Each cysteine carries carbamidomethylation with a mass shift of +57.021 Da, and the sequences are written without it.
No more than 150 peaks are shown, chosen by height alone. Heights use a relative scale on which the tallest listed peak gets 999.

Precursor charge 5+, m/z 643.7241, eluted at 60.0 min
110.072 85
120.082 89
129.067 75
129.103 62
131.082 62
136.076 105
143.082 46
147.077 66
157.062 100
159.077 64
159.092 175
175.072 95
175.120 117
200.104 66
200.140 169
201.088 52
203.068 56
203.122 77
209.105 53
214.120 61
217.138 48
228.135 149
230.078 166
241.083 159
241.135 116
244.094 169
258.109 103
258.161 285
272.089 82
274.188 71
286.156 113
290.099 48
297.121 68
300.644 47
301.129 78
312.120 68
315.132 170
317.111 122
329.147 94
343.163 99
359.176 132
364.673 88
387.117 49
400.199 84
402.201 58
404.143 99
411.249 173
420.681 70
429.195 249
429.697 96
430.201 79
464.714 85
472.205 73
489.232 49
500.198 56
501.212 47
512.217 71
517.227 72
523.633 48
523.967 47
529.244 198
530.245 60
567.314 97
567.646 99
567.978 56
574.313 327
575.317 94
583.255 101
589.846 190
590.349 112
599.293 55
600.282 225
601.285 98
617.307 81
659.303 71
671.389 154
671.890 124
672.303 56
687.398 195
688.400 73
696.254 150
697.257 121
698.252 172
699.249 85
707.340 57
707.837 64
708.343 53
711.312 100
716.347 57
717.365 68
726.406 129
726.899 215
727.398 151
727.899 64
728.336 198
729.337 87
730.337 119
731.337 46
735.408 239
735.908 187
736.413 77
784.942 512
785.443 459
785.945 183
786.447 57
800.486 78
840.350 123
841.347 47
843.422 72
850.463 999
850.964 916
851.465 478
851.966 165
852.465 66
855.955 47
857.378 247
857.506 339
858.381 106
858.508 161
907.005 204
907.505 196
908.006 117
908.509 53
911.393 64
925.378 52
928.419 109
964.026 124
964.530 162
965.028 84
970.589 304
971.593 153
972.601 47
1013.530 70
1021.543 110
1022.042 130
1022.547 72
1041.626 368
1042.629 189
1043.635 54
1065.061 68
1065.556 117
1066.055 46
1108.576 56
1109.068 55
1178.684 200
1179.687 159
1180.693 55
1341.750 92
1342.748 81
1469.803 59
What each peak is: {"175.12": "y1 +R", "274.19": "y2 +V", "411.25": "y3 +H", "574.31": "y4 +Y", "687.40": "y5 +L", "800.49": "y6 +L", "857.51": "y7 +G", "970.59": "y8 +L", "1041.63": "y9 +A", "1178.68": "y10 +H", "589.85": "y10^2", "1341.75": "y11 +Y", "1469.80": "y12 +Q", "735.41": "y12^2", "784.94": "y13^2 +V", "523.63": "y13^3", "850.46": "y14^2 +M", "567.31": "y14^3", "907.01": "y15^2 +I", "964.03": "y16^2 +N", "1021.54": "y17^2 +D", "1065.06": "y18^2 +S", "1108.58": "y19^2 +S", "286.16": "b2 +WV", "400.20": "b3 +N", "529.24": "b4 +E", "600.28": "b5 +A", "728.34": "b6 +Q", "857.38": "b7 +E", "928.42": "b8 +A", "726.90": "y12-NH3^2", "512.22": "b4-NH3", "583.26": "b5-NH3", "711.31": "b6-NH3", "840.35": "b7-NH3", "911.39": "b8-NH3", "258.16": "a2", "131.08": "internal-AS-CO", "143.08": "internal-AA", "147.08": "internal-SS-CO", "157.06": "internal-SS-H2O", "159.08": "internal-AS", "175.07": "internal-SS", "200.10": "internal-AQ", "200.14": "internal-NI-CO", "201.09": "internal-EA", "203.07": "internal-SD", "209.11": "internal-HA", "214.12": "internal-VN", "228.14": "internal-NI", "230.08": "internal-DN", "244.09": "internal-NE", "258.11": "internal-QE", "272.09": "internal-SSD-H2O", "290.10": "internal-SSD", "297.12": "internal-NEA-H2O", "301.13": "internal-YH", "315.13": "internal-NEA", "317.11": "internal-SDN", "329.15": "internal-EAQ", "343.16": "internal-VNE", "359.18": "internal-NIM", "404.14": "internal-SSDN", "110.07": "Imm-H", "136.08": "Imm-Y", "159.09": "Imm-W", "523.97": "y13^3 isotope", "530.25": "b4 isotope", "567.65": "y14^3 isotope", "567.98": "y14^3 2nd isotope", "575.32": "y4 isotope", "590.35": "y10^2 isotope", "601.29": "b5 isotope", "688.40": "y5 isotope", "727.40": "y12-NH3^2 isotope", "727.90": "y12-NH3^2 2nd isotope", "729.34": "b6 isotope", "735.91": "y12^2 isotope", "736.41": "y12^2 2nd isotope", "785.44": "y13^2 isotope", "785.95": "y13^2 2nd isotope", "786.45": "y13^2 3rd isotope", "841.35": "b7-NH3 isotope", "850.96": "y14^2 isotope", "851.47": "y14^2 2nd isotope", "851.97": "y14^2 3rd isotope", "858.38": "b7 isotope", "858.51": "y7 isotope", "907.51": "y15^2 isotope", "908.01": "y15^2 2nd isotope", "908.51": "y15^2 3rd isotope", "964.53": "y16^2 isotope", "965.03": "y16^2 2nd isotope", "971.59": "y8 isotope", "972.60": "y8 2nd isotope", "1022.04": "y17^2 isotope", "1022.55": "y17^2 2nd isotope", "1042.63": "y9 isotope", "1043.64": "y9 2nd isotope", "1065.56": "y18^2 isotope", "1066.06": "y18^2 2nd isotope", "1109.07": "y19^2 isotope", "1179.69": "y10 isotope", "1180.69": "y10 2nd isotope", "1342.75": "y11 isotope"}
Assignment: WVNEAQEAASSDNIMVQYHALGLLYHVR
How sure: firm, 99%
Modified residues: none | Elemental formula: C143H216N40O43S | Protein's organism: Homo sapiens | Measured neutral mass: 3213.584 Da

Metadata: The sample comes from Homo sapiens. Proteins were cut into peptides with trypsin. The method of fragmentation was HCD.